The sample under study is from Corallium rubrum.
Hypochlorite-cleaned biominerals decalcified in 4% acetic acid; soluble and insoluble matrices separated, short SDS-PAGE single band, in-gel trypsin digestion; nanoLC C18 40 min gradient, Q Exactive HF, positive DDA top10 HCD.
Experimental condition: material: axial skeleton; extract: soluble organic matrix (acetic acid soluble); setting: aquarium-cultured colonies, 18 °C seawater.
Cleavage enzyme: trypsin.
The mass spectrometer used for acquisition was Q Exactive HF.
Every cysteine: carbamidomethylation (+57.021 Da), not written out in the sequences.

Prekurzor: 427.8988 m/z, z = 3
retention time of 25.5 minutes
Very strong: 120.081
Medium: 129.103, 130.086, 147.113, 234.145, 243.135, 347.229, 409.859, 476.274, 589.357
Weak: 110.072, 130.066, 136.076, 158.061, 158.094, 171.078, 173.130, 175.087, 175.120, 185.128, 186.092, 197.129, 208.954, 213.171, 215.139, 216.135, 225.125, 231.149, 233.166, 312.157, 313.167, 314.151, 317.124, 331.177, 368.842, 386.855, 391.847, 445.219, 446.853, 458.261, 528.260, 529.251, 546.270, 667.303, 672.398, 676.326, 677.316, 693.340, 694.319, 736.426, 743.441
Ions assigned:
147.113 y1 +K
234.145 y2 +S
347.229 y3 +L
476.274 y4 +E
589.357 y5 +I
736.426 y6 +F
331.177 b2 +KW(+15.99)
445.219 b3 +N
546.270 b4 +T
693.340 b5 +F
129.103 y1-H2O
130.086 y1-NH3
216.135 y2-H2O
458.261 y4-H2O
313.167 b2-H2O
314.151 b2-NH3
528.260 b4-H2O
215.139 IE-CO internal
225.125 IE-H2O internal
243.135 IE internal
317.124 W(+15.99)N internal
120.081 F immonium
Likeliest peptide: KW(+15.99)NTFIELSK (0.75)
Precursor neutral mass: 1280.675 Da